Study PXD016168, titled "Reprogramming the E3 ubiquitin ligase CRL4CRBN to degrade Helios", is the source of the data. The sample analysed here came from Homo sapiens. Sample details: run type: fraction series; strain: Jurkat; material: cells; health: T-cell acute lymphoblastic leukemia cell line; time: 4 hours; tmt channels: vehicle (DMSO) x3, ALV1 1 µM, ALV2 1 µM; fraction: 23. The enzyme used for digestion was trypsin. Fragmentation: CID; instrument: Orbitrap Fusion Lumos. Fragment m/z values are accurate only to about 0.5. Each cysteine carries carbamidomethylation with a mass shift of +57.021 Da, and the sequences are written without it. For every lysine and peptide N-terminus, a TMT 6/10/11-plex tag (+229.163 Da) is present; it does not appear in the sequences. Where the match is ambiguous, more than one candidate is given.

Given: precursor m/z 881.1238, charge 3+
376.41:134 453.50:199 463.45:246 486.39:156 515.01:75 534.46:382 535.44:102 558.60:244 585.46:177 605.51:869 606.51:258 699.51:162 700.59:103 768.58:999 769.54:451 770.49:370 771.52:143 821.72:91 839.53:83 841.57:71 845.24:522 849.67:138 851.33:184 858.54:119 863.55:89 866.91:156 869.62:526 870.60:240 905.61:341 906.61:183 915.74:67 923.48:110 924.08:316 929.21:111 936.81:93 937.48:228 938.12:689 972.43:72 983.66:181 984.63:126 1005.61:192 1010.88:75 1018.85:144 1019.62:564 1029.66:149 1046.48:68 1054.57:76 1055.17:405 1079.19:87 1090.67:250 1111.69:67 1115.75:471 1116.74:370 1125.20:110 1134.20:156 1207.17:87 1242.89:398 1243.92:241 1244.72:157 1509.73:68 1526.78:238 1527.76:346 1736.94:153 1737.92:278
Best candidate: GAQVNAVNQN(-nh3)GCTPLHYAASK
Confidence in the match: moderate, 65%
Peaks accounted for:
y1 +K 376.41
y2 +S 463.45
y3 +A 534.46
y4 +A 605.51
y5 +Y 768.58
y6 +H 905.61
y6^2 453.50
y8 +PL 1115.75
y8^2 558.60
y15^2 936.81
y16^2 +A 972.43
b3 +GAQ 486.39
b4 +V 585.46
b5 +N 699.51
b7 +AV 869.62
b8 +N 983.66
b9 +Q 1111.69
b13 1526.78
b15 +PL 1736.94
b16^2 +H 937.48
b18^2 +YA 1054.57
b13-NH3 1509.73
b17-NH3^2 1010.88
a7 841.57
y7 or b17^2 1018.85
y3 isotope 535.44
y4 isotope 606.51
y5 isotope 769.54
b7 isotope 870.60
y6 isotope 906.61
b8 isotope 984.63
y8 isotope 1116.74